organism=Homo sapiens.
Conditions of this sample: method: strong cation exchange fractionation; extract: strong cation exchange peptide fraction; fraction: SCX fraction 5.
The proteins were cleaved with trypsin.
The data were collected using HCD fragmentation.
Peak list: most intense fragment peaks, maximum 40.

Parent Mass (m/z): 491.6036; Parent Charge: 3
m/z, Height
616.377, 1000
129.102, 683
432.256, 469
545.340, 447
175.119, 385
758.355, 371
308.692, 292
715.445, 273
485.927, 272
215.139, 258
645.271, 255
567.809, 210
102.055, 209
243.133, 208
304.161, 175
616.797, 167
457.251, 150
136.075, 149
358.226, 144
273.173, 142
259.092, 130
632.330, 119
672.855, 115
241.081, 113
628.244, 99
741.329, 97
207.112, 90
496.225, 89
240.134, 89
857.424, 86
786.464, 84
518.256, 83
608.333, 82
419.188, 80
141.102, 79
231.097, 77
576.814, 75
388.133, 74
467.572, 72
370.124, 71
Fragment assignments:
175.119  y1
304.161  y2
432.256  y3
545.340  y4
273.173  y4^2
616.377  y5
308.692  y5^2
715.445  y6
358.226  y6^2
608.333  y10^2
672.855  y11^2
645.271  b5
758.355  b6
857.424  b7
240.134  b2-H2O
628.244  b5-NH3
741.329  b6-NH3
576.814  b10-NH3^2
485.927  p-NH3^3
215.139  int(EL-CO)
231.097  int(EE-CO)
241.081  int(EE-H2O)
243.133  int(EL)
259.092  int(EE)
370.124  int(EEE-H2O)
388.133  int(EEE)
102.055  E immonium
What it could be:
  KEEEELVALKER | high, 99%
Molecular formula: C63H109N17O23; Explained intensity: 75%; Bonds covered: 9 of 11; Neutral mass: 1471.789 Da; Residues whose order the peaks leave open: none